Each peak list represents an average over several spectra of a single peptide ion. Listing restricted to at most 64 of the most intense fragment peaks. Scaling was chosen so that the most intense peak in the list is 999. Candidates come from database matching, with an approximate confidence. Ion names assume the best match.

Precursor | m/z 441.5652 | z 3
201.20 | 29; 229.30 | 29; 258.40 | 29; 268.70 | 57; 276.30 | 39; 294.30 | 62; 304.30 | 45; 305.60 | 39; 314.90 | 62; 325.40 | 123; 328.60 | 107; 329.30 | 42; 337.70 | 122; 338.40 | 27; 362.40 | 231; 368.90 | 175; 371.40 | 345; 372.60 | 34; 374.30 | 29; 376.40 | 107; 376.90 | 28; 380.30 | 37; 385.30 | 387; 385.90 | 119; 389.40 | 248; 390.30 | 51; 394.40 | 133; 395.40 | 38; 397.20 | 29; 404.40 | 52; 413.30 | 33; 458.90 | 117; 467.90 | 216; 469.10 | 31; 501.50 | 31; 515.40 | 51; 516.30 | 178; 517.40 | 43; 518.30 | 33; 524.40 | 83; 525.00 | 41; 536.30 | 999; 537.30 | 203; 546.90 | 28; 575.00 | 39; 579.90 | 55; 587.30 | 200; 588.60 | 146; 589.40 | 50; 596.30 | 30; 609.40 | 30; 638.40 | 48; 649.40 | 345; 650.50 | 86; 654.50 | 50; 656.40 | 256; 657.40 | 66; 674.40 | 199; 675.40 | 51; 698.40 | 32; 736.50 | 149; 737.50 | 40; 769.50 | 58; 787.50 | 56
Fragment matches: 587.30 y4 | 674.40 y5 | 337.70 y5 2+ | 787.50 y6 | 394.40 y6 2+ | 536.30 b5 | 649.40 b6 | 325.40 b6 2+ | 736.50 b7 | 368.90 b7 2+ | 385.30 y6-H2O 2+ | 516.30 y8-H2O 2+ | 537.30 b5 isotope | 650.50 b6 isotope | 675.40 y5 isotope | 737.50 b7 isotope
Best candidate: GESFDLSQKRR, probability 0.95
Modifications: none; Molecular formula: C55H91N19O19; Calculated monoisotopic mass: 1321.6739 Da; Bond coverage: 3 of 10; Source protein: Probable DNA-directed RNA polymerase I subunit RPA2 (rpa2, Q9P7X8); Residues: 791-801; Organism: Schizosaccharomyces pombe

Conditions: The sample under study is from Schizosaccharomyces pombe. Precursors were fragmented using CID. Fragments were measured at unit resolution, so match them within 0.5 m/z.